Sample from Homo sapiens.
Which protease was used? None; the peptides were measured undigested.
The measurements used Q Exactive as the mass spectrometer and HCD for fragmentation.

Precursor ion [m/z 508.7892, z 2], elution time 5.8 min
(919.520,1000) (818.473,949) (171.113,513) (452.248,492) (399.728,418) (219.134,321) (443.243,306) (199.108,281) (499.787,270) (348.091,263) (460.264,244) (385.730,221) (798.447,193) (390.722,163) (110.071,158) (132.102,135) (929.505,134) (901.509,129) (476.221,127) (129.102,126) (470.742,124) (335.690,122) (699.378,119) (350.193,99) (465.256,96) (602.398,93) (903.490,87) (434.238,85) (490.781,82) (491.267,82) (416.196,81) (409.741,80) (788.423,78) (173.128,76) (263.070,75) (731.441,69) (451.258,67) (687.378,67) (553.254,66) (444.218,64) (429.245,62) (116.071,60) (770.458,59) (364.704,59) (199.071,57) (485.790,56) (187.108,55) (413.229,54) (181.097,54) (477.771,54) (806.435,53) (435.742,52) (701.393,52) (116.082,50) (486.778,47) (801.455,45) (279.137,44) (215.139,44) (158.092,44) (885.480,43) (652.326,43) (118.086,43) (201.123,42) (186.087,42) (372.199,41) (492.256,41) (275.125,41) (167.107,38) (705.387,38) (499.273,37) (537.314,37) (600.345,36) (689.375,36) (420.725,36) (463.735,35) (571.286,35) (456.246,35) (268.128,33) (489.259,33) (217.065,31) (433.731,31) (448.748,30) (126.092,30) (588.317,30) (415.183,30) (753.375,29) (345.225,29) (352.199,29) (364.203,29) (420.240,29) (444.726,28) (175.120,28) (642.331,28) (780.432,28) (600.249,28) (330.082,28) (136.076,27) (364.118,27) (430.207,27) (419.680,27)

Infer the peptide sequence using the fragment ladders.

A precursor at m/z 508.7892 with charge 2+ means a neutral mass of 1015.564 Da.

The y ladder begins at 19.018 (water plus a proton) and is read from the C-terminus:
y1 132.102: +113.084 = L/I
y2 219.134: +87.032 = S
y? 602.398: +383.264 = an unresolved gap
y? 731.441: +129.043 = E
y? 818.473: +87.032 = S
y? 919.520: +101.047 = T
Difference between MH+ and the last y ion: 97.05 = P

b ions read from the N-terminal end; the starting point is a proton (1.007):
b2 199.108: +198.101 = possibly P + T (order not shown)
b4 415.183: +216.075 = possibly C + L/I, or D + T, or E + S (order not shown)
b5 571.286: +156.103 = R
b6 699.378: +128.092 = K
b7 798.447: +99.069 = V
b8 885.480: +87.033 = S
Delta mass, final b ion to full peptide (MH+ minus water): 113.08 = L/I

PTSERKVSL matches; calculated mass 1015.566 Da. Telling L from I takes more than these masses.

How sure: almost certain, 99%
Ion assignments: y1 (132.102); a2 (171.113); b2-H2O (181.097); VS internal (187.108); b2 (199.108); y2-H2O (201.123); y4-NH3²⁺ (215.139); y2 (219.134); b3-H2O (268.128); b6²⁺ (350.193); b7-H2O²⁺ (390.722); b7²⁺ (399.728); y7²⁺ (409.741); b4 (415.183); b8-H2O²⁺ (434.238); b8²⁺ (443.243); y8-H2O²⁺ (451.258); y8²⁺ (460.264); precursor-H2O²⁺ (499.787); b5 (571.286); y5 (602.398); b6 (699.378); y6 (731.441); a7 (770.458); b7-H2O (780.432); b7 (798.447); y7 (818.473); b8 (885.480); y8-H2O (901.509); y8 (919.520)